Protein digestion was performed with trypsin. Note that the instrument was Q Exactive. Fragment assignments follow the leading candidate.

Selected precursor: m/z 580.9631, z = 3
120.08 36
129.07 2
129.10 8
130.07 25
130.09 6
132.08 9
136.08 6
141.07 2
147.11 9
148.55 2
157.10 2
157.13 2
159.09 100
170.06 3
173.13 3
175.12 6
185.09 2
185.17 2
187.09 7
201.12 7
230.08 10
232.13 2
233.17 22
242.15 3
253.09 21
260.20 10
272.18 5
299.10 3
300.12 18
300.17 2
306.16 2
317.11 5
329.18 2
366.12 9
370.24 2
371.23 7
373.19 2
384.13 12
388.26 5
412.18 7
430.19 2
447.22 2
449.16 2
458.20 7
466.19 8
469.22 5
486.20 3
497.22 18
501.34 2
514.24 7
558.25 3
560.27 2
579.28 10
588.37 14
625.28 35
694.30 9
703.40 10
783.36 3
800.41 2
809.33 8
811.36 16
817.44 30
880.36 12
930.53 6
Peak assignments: 147.11 = y1, 260.20 = y2, 388.26 = y3, 501.34 = y4, 588.37 = y5, 703.40 = y6, 817.44 = y7, 930.53 = y8, 253.09 = b2, 384.13 = b3, 497.22 = b4, 625.28 = b5, 811.36 = b6, 129.10 = y1-H2O, 130.09 = y1-NH3, 370.24 = y3-H2O, 371.23 = y3-NH3, 800.41 = y7-NH3, 366.12 = b3-H2O, 469.22 = a4, 783.36 = a6, 173.13 = SL-CO internal, 201.12 = SL internal, 230.08 = ND internal, 242.15 = LQ internal, 272.18 = WI-CO internal, 299.10 = NDS-H2O internal, 300.17 = WI internal, 317.11 = NDS internal, 329.18 = SLQ internal, 373.19 = MLQ internal, 430.19 = INDS internal, 159.09 = immonium W
Peptide: HDMLQWINDSLQLK
Chance of being right: 99%
Other contenders: none close
Modifications: none
Chemical formula: C77H121N21O23S
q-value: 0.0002
Precursor neutral mass: 1739.867 Da
Order not fixed by the main ion series: H1-D2
Looks chimeric with: FIPSDWLADDIC(cam)MR, 3+, precursor 580.27. Ions: 175.12 = y1, 306.16 = y2, 466.19 = y3, 560.27 = b5, 579.28 = y4, 694.30 = y5, 809.33 = y6, 880.36 = y7